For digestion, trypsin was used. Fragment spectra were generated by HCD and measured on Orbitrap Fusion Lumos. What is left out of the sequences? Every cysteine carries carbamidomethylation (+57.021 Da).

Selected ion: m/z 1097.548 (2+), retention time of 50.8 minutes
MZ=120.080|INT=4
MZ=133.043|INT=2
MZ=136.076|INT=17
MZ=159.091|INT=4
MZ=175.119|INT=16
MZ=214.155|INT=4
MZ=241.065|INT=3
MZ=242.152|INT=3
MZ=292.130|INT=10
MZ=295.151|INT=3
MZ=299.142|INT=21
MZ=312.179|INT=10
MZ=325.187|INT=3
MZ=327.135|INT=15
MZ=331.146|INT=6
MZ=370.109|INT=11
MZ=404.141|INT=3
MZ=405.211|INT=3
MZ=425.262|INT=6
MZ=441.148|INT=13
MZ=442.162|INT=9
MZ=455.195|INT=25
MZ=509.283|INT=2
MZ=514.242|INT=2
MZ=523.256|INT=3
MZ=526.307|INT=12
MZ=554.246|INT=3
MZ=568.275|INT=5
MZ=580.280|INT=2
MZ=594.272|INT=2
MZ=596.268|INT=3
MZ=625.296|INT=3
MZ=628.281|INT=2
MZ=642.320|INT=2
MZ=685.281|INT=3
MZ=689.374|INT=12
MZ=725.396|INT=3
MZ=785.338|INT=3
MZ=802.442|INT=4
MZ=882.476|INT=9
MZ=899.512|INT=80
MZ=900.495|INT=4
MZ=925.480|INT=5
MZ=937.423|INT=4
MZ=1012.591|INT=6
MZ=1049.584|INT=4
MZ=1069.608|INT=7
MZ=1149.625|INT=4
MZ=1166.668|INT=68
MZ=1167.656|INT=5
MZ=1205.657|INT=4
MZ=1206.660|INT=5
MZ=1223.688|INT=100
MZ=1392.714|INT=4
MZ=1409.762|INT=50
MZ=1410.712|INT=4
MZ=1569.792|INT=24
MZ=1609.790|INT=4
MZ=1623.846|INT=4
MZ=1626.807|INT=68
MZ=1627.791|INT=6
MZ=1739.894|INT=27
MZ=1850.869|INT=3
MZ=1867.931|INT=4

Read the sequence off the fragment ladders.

The precursor at m/z 1097.548 with charge 2+ has a neutral mass of 2193.081 Da.

y fragments, read from the C-terminus, starting with one water and one proton (19.018):
y1 175.119: +156.101 = R
y2 312.179: +137.060 = H
y3 425.262: +113.083 = L/I
y4 526.307: +101.045 = T
y5 689.374: +163.067 = Y
y6 802.442: +113.068 = L/I
y7 899.512: +97.070 = P
y8 1012.591: +113.079 = L/I
y9 1069.608: +57.017 = G
y10 1166.668: +97.060 = P
y11 1223.688: +57.020 = G
y12 1409.762: +186.074 = W
y13 1569.792: +160.030 = C(+57.02)
y14 1626.807: +57.015 = G
y15 1739.894: +113.087 = L/I
Subtract the last y ion from the whole peptide (MH+): 454.19 = a gap, not read here

Stepping through the b ions from the N-terminus, beginning from a proton (1.007):
b2 327.135: +326.128 = a gap consistent with Y + Y
b3 455.195: +128.060 = Q
b4 568.275: +113.080 = L/I
b5 625.296: +57.021 = G
b6 785.338: +160.042 = C(+57.02)

Reading, N- to C-terminus: {326.128}QLGCWGPGLPLYTLHR (unresolved stretches are given as masses). I and L are not distinguished.

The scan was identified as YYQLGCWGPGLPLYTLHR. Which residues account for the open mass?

326.128: YY, 326.127 by calculation
Whole peptide: calculated 2193.083 Da, measured 2193.081.

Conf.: 0.99
What each peak is: y1 at 175.12 | y2 at 312.18 | y3 at 425.26 | y4 at 526.31 | y5 at 689.37 | y6 at 802.44 | y7 at 899.51 | y8 at 1012.59 | y9 at 1069.61 | y10 at 1166.67 | y11 at 1223.69 | y12 at 1409.76 | y13 at 1569.79 | y14 at 1626.81 | y15 at 1739.89 | y16 at 1867.93 | b2 at 327.14 | b3 at 455.20 | b4 at 568.28 | b5 at 625.30 | b6 at 785.34 | y2-NH3 at 295.15 | y4-NH3 at 509.28 | y7-NH3 at 882.48 | y10-NH3 at 1149.63 | y11-H2O at 1205.66 | y11-NH3 at 1206.66 | y14-NH3 at 1609.79 | y16-H2O 2+ at 925.48 | a2 at 299.14 | internal YQ at 292.13 | internal GPGL at 325.19 | internal YQL at 405.21 | internal PLYTLH at 725.40 | imm C(cam) at 133.04 | imm Y at 136.08 | imm W at 159.09